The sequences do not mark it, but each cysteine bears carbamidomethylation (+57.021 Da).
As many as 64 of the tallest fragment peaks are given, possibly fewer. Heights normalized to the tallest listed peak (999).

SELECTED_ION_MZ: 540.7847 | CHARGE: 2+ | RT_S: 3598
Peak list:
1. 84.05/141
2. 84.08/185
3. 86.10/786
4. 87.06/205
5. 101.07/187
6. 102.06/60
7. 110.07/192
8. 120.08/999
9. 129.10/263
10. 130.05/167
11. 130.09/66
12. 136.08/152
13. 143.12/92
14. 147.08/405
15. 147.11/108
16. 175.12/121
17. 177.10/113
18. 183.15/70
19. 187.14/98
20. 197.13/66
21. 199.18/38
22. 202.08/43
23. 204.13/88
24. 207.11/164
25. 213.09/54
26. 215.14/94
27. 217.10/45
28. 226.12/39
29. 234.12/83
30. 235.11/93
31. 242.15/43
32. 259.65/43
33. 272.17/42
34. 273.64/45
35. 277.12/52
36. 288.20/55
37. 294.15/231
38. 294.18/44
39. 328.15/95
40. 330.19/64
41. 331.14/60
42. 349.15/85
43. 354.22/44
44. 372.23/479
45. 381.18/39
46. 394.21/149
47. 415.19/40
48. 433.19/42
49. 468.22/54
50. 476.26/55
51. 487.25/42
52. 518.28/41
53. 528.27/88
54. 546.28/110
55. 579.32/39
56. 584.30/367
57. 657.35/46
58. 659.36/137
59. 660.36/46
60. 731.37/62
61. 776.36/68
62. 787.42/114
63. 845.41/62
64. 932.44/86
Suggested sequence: HAHSILQFQ (98%)
Modifications: none
Chemical formula: C49H73N15O13
Calculated monoisotopic mass: 1079.5512 Da
Mass error: +3.3 ppm
Share of listed intensity explained: 50%
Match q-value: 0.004
Protein match: Leucine-rich repeat flightless-interacting protein 1 (LRRFIP1, Q32MZ4)
Residues: 225-233
Precursor neutral mass: 1079.555 Da
Stretches of unproven order: H1-S4
Assigned peaks: 120.08 -> imm. F, 86.10 -> imm. L/I, 147.08 -> y1, 294.15 -> y2, 110.07 -> imm. H, 101.07 -> imm. Q, 130.05 -> y1-NH3, 394.21 -> b7 2+, 84.05 -> imm. Q-NH3, 659.36 -> b6, 787.42 -> b7, 546.28 -> b5, 328.15 -> b3-H2O, 528.27 -> b5-H2O, 330.19 -> b6 2+, 277.12 -> y2-NH3, 217.10 -> b4 2+, 273.64 -> b5 2+, 242.15 -> internal LQ, 433.19 -> b4, 518.28 -> a5, 415.19 -> b4-H2O

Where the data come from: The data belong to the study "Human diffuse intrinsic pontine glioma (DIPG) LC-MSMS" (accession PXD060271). The specimen is from Homo sapiens. Experimental condition: material: cells; extract: anti-Flag immunoprecipitation. The enzyme used for digestion was trypsin. Mass spectrometer: Q Exactive HF. Fragmentation method: HCD.